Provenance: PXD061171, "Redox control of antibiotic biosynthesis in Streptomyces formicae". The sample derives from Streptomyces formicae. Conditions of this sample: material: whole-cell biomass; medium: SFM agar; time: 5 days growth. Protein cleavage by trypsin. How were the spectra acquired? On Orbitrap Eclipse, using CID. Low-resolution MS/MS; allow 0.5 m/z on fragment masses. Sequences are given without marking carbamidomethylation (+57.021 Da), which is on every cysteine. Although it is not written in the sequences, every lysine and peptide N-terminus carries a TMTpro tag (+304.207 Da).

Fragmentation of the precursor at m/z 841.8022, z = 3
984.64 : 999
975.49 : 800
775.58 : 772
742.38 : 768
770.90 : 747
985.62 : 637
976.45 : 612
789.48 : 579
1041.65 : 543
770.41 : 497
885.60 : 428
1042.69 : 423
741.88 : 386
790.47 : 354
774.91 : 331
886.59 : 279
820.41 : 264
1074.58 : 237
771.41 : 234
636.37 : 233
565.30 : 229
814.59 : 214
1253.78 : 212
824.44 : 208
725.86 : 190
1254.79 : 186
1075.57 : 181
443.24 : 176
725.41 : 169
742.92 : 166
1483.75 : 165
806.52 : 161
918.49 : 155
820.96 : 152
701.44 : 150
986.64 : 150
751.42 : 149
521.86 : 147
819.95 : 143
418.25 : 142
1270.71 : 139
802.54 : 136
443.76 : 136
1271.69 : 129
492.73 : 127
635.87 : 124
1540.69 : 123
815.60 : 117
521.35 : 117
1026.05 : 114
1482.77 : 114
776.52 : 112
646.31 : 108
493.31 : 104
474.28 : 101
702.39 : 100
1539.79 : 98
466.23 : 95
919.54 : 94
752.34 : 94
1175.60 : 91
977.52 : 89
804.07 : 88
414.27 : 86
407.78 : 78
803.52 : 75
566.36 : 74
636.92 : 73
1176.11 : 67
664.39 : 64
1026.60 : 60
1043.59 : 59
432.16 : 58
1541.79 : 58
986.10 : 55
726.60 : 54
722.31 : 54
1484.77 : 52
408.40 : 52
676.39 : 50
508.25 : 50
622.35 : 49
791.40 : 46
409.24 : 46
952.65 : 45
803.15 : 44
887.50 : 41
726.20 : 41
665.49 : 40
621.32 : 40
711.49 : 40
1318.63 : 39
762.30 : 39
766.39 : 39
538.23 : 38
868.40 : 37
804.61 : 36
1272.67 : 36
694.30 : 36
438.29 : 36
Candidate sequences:
* LPWLAVGPDPVVGEPAFDLAR | 99%
Theoretical neutral mass: 2522.3858 Da | Explained intensity: 54% | Bond coverage: 13 of 20 | Species: Streptomyces formicae | Measured neutral mass: 2522.385 Da | Residues the ladder does not order: P2-W3, P8-D9, P10-V11, P15-A16, D18-R21
Fragment assignments: [(418.25, "b1"), (474.28, "y4"), (621.32, "y5"), (635.87, "y12^2"), (701.44, "b3"), (725.41, "b11^2"), (741.88, "y14^2"), (770.41, "y15^2"), (774.91, "b12^2"), (789.48, "y7"), (790.47, "y7 iso1"), (814.59, "b4"), (815.60, "b4 iso1"), (820.41, "y16^2"), (885.60, "b5"), (886.59, "b5 iso1"), (918.49, "y8"), (919.54, "y8 iso1"), (975.49, "y9"), (976.45, "y9 iso1"), (984.64, "b6"), (985.62, "b6 iso1"), (1041.65, "b7"), (1042.69, "b7 iso1"), (1074.58, "y10"), (1075.57, "y10 iso1"), (1253.78, "b9"), (1254.79, "b9 iso1"), (1270.71, "y12"), (1271.69, "y12 iso1"), (1482.77, "y14"), (1539.79, "y15")]